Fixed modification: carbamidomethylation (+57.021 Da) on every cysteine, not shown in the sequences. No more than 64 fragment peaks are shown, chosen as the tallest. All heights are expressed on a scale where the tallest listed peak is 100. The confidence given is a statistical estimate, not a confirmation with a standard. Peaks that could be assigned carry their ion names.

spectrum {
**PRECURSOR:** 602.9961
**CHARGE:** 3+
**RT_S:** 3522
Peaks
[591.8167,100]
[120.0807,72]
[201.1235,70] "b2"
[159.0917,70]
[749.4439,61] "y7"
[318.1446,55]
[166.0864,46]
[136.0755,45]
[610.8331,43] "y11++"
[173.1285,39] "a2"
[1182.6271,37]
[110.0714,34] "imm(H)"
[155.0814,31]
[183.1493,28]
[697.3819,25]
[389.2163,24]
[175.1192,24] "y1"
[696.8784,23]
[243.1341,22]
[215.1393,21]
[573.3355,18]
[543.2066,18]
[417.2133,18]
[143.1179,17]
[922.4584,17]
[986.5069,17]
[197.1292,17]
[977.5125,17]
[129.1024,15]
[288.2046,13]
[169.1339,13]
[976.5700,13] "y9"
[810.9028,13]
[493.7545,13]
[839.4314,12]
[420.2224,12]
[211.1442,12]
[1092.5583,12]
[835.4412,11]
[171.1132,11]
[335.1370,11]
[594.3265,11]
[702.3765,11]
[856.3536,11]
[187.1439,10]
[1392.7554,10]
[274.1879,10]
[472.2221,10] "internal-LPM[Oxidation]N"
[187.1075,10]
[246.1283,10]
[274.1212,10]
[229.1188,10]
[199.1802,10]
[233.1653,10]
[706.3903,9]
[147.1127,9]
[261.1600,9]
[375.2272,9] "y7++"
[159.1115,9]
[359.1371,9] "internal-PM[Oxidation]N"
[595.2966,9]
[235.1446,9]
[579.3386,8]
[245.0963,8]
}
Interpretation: SLICLPM[Oxidation]NLPGVHIAR [0.90]
PTMs: oxidation on M7 | Formula: C79H135N23O21S2 | Explained intensity: 22% | Cleavages seen: 5 of 15 | Order taken from the database: S1-L2, I3-L5, P6-M7, N8-L9, P10-A15

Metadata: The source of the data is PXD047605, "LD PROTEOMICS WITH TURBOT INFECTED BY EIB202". Sample from Scophthalmus maximus. Experimental condition: material: liver lipid droplets; time: 48 hours post-injection; treatment: PBS injection (control). Peptides were produced with trypsin as the protease. MS/MS on Q Exactive HF, fragmentation by HCD.